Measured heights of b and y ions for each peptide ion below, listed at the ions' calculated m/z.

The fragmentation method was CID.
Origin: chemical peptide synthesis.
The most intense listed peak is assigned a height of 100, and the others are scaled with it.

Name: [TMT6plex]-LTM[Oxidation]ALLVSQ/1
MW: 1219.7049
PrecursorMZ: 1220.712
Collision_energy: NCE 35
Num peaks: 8
444.302 2 b2
591.337 3 b3
662.374 6 b4
775.459 21 b5
878.465 26 y8
888.543 51 b6
987.611 100 b7
1074.643 32 b8

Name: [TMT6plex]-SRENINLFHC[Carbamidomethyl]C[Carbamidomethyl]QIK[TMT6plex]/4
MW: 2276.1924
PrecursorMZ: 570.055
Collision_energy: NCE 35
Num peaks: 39
301.677 2 b3++
358.698 4 b4++
358.851 4 y6+++
376.276 60 y1
389.228 3 y4++
415.240 2 b5++
445.569 1 y8+++
447.581 15 b9+++
469.243 29 y5++
472.262 9 b6++
473.303 5 b2
483.583 4 y9+++
489.360 45 y2
500.924 29 b10+++
521.278 6 y10+++
528.804 24 b7++
537.773 7 y6++
554.268 46 b11+++
559.292 11 y11+++
596.954 47 b12+++
602.346 64 b3
611.307 1 y7++
617.418 29 y3
634.649 18 b13+++
667.849 2 y8++
670.867 100 b9++
716.389 6 b4
724.871 12 y9++
750.883 9 b10++
777.449 34 y4
781.413 2 y10++
829.473 6 b5
830.898 12 b11++
838.434 5 y11++
894.927 3 b12++
937.480 4 y5
943.516 1 b6
1056.600 2 b7
1203.668 7 b8

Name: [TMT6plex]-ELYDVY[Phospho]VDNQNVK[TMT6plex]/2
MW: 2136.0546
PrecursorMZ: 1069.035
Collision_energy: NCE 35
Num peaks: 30
359.213 17 b1
376.276 33 y1
472.297 22 b2
473.761 6 y6++
475.344 11 y2
589.387 12 y3
635.360 26 b3
644.810 1 y8++
694.345 19 y9++
717.446 11 y4
750.387 100 b4
751.858 28 y10++
831.489 89 y5
833.390 6 y11++
849.456 48 b5
889.932 2 y12++
946.516 29 y6
1045.584 26 y7
1092.485 17 b6
1191.554 20 b7
1288.614 33 y8
1306.581 66 b8
1387.682 48 y9
1420.624 8 b9
1502.709 24 y10
1548.682 5 b10
1662.725 6 b11
1665.772 14 y11
1761.793 21 b12
1778.856 8 y12

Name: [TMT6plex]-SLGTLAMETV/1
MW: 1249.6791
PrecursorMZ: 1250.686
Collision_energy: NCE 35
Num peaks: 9
430.286 5 b2
487.308 7 b3
588.355 18 b4
701.440 38 b5
772.477 62 b6
903.517 48 b7
934.491 2 y9
1032.560 100 b8
1133.607 61 b9

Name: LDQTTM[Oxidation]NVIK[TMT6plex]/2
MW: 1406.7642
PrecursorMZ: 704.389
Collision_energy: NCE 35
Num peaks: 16
357.177 3 b3
376.276 62 y1
458.225 4 b4
475.781 1 y6++
489.360 100 y2
526.305 2 y7++
559.272 4 b5
588.428 14 y3
590.334 12 y8++
647.847 4 y9++
820.351 5 b7
849.507 21 y5
919.419 27 b8
950.554 19 y6
1032.503 20 b9
1051.602 12 y7

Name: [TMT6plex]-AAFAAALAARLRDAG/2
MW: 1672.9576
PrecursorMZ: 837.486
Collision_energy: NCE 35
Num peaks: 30
301.207 7 b1
372.244 5 b2
415.236 4 y8++
418.204 1 y4
519.313 10 b3
531.289 3 y5
542.815 1 y11++
572.345 4 b10++
578.333 4 y12++
590.350 7 b4
628.887 6 b11++
651.867 4 y13++
661.387 9 b5
687.390 6 y6
706.938 22 b12++
732.424 7 b6
758.427 8 y7
764.451 100 b13++
799.970 77 b14++
845.508 4 b7
916.545 4 b8
942.548 1 y9
987.582 3 b9
1013.585 3 y10
1084.622 4 y11
1143.684 4 b10
1155.659 3 y12
1256.768 1 b11
1302.728 2 y13
1373.765 3 y14

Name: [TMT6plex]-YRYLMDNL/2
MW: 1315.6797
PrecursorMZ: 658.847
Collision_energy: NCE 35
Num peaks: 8
413.245 1 b4++
478.765 3 b5++
536.278 100 b6++
549.335 1 b2
593.300 37 b7++
825.482 1 b4
956.523 2 b5
1071.549 1 b6

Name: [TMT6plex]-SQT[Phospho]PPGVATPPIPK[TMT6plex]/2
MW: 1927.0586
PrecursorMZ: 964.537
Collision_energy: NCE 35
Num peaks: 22
317.202 2 b1
376.276 6 y1
445.261 3 b2
473.328 29 y2
586.413 3 y3
626.275 5 b3
651.903 5 y11++
683.465 3 y4
780.518 39 y5
806.439 1 y13++
877.402 3 b6
881.566 7 y6
952.603 6 y7
976.470 3 b7
1047.507 4 b8
1051.671 3 y8
1108.693 4 y9
1148.555 4 b9
1205.745 2 y10
1302.798 100 y11
1455.745 10 b12
1552.797 2 b13

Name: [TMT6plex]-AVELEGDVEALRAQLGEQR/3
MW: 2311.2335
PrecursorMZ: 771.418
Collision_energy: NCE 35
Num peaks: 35
301.207 9 b1
303.178 23 y2
400.276 9 b2
401.214 2 y7++
479.265 1 y8++
489.242 6 y4
529.318 23 b3
571.325 19 y10++
602.326 6 y5
635.847 2 y11++
642.402 16 b4
685.381 68 y12++
730.384 5 y6
742.894 3 y13++
756.417 6 b12++
771.405 3 y14++
791.936 2 b13++
801.421 17 y7
828.466 4 b6
835.926 3 y15++
855.965 9 b14++
892.469 21 y16++
912.507 7 b15++
941.018 13 b16++
943.493 68 b7
957.522 15 y8
1005.539 100 b17++
1006.524 58 y18++
1042.562 17 b8
1069.568 24 b18++
1070.607 14 y9
1171.604 11 b9
1242.641 4 b10
1355.726 2 b11
1369.755 2 y12

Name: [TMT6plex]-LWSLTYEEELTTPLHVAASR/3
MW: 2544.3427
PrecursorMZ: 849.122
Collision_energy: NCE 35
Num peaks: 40
320.680 5 y6++
333.188 5 y3
343.254 10 b1
377.222 14 y7++
404.225 17 y4
425.748 12 y8++
476.272 7 y9++
503.294 17 y5
526.796 7 y10++
529.334 10 b2
583.338 12 y11++
616.366 14 b3
640.353 24 y6
647.859 98 y12++
712.381 14 y13++
729.450 26 b4
753.437 14 y7
776.902 88 y14++
830.497 100 b5
858.434 5 y15++
908.957 10 y16++
951.537 57 y9
965.499 10 y17++
993.561 38 b6
1009.015 10 y18++
1022.035 12 b15++
1052.585 55 y10
1071.570 21 b16++
1102.055 12 y19++
1107.088 5 b17++
1122.603 33 b7
1142.607 17 b18++
1165.669 21 y11
1186.123 14 b19++
1251.646 19 b8
1294.711 5 y12
1380.688 19 b9
1423.754 2 y13
1493.773 10 b10
1594.820 2 b11

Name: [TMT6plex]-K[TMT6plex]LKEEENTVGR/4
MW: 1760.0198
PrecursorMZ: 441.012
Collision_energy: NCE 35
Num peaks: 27
175.119 11 y1
232.140 4 y2
273.653 3 y5++
276.874 2 b3+++
319.888 5 b4+++
331.209 8 y3
338.175 2 y6++
350.760 1 b2++
354.512 4 y9+++
362.902 16 b5+++
392.207 6 y10+++
402.696 14 y7++
405.916 32 b6+++
414.807 19 b3++
432.257 100 y4
467.217 2 y8++
477.613 11 b8+++
479.328 5 b4++
510.636 7 b9+++
529.643 7 b10+++
531.265 3 y9++
543.850 12 b5++
546.299 8 y5
587.428 2 b1
608.371 8 b6++
665.393 4 b7++
675.342 2 y6